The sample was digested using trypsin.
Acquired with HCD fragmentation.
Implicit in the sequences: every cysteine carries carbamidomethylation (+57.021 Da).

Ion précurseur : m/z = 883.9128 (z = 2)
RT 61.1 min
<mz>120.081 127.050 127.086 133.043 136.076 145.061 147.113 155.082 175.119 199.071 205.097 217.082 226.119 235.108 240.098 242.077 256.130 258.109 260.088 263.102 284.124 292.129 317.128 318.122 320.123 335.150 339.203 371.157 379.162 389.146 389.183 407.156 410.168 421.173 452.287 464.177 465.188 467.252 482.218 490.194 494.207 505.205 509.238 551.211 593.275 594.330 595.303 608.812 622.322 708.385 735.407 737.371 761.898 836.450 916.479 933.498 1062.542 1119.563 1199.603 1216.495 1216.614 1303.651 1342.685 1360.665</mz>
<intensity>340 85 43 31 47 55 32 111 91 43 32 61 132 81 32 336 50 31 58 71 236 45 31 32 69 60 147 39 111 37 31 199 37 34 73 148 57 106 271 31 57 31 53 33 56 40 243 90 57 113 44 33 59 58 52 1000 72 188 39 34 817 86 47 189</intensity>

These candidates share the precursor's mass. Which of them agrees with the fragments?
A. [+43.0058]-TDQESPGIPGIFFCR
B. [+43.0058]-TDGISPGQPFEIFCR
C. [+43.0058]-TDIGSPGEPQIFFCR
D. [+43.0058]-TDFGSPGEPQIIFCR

D fits best. Matching b and y ions: 5 for A, 6 for B, 5 for C and 19 for D.

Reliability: 99%
Interpreted peaks: 120.081 immonium F, 127.086 PG-CO internal, 133.043 immonium C(cam), 145.061 b1, 155.082 PG internal, 175.119 y1, 205.097 FG internal, 226.119 PQ internal, 235.108 DF-CO internal, 242.077 b2-H2O, 260.088 b2, 263.102 DF internal, 284.124 PGE internal, 292.129 FGS internal, 318.122 y2-NH3, 320.123 DFG internal, 335.150 y2, 339.203 PQI internal, 371.157 SPGE internal, 379.162 a3, 389.146 b3-H2O, 389.183 FGSP internal, 407.156 b3, 452.287 PQII internal, 464.177 b4, 465.188 y3-NH3, 467.252 y7++, 482.218 y3, 509.238 PGEPQ internal, 551.211 b5, 595.303 y4, 608.812 y10++, 622.322 PGEPQI internal, 708.385 y5, 836.450 y6, 916.479 y7-NH3, 933.498 y7, 1062.542 y8, 1119.563 y9, 1216.614 y10, 1303.651 y11, 1360.665 y12